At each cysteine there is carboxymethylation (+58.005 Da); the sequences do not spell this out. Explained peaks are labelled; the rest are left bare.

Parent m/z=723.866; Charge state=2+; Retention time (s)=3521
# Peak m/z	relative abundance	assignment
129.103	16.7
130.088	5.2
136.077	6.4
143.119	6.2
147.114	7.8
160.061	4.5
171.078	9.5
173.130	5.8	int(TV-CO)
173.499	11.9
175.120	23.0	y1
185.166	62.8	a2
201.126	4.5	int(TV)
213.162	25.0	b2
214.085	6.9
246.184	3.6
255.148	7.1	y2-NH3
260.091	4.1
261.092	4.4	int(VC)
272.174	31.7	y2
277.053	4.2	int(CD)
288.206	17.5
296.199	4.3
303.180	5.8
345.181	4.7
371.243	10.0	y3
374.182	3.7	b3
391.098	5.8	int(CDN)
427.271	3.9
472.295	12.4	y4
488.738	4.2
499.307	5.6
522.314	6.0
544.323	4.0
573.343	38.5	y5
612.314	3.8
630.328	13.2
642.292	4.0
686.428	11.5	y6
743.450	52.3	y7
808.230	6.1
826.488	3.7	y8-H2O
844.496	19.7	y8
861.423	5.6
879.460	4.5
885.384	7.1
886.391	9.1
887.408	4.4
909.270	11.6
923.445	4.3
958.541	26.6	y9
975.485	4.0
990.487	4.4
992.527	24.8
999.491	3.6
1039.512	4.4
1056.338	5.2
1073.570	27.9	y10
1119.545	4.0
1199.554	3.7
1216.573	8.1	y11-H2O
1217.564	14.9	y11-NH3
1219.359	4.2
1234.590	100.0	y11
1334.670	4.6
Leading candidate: IVCDNTGITTVPR
Estimated confidence: firm
Modifications: only the fixed ones; Backbone bonds with an ion: 11 of 12; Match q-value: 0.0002; Observed mass: 1445.717 Da

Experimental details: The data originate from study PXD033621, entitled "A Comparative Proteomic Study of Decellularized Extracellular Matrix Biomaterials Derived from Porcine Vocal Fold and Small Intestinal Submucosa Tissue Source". Sample species: Sus scrofa. Conditions of this sample: material: small intestinal submucosa; treatment: decellularized (commercial). enzyme=trypsin. Acquisition was done on Orbitrap Fusion.